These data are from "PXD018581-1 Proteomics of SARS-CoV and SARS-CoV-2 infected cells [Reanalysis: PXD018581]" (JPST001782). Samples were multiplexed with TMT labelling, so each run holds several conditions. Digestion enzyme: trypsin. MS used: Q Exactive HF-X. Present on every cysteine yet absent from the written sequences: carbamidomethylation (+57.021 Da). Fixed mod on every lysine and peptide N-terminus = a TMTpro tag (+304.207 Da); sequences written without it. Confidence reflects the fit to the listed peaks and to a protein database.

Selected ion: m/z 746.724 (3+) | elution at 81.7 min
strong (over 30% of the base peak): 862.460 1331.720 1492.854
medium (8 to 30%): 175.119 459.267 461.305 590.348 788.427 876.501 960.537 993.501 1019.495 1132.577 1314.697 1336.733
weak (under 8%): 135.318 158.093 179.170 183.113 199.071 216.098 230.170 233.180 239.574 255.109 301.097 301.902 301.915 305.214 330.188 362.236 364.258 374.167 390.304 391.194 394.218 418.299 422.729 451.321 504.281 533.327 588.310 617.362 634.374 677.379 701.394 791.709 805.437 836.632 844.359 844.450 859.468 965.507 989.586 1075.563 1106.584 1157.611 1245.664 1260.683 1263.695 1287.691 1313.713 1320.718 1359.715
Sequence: GVESQGMLLCASIEGINR, probability 99%
Monoisotopic mass: 2237.1469 Da; Explained intensity: 39%; Bond coverage: 15 of 17; Measured neutral mass: 2237.150 Da; Order taken from the database: G15-N17
Matched peaks: y1 175.119 | y4 459.267 | y5 588.310 | y6 701.394 | y7 788.427 | y8 859.468 | y9 1019.495 | y10 1132.577 | y11 1245.664 | b1 362.236 | b2 461.305 | b3 590.348 | b4 677.379 | b5 805.437 | b6 862.460 | b7 993.501 | b8 1106.584 | y1-NH3 158.093 | b6-H2O 844.450 | a7 965.507 | tag ion 305.214
Probable second peptide in the scan: IDTIEIITDR (2+, m/z 746.93): y3 391.194 | y4 504.281 | b2 533.327 | y5 617.362 | b3 634.374 | b5 876.501 | y8 960.537 | b6 989.586 | y9 1075.563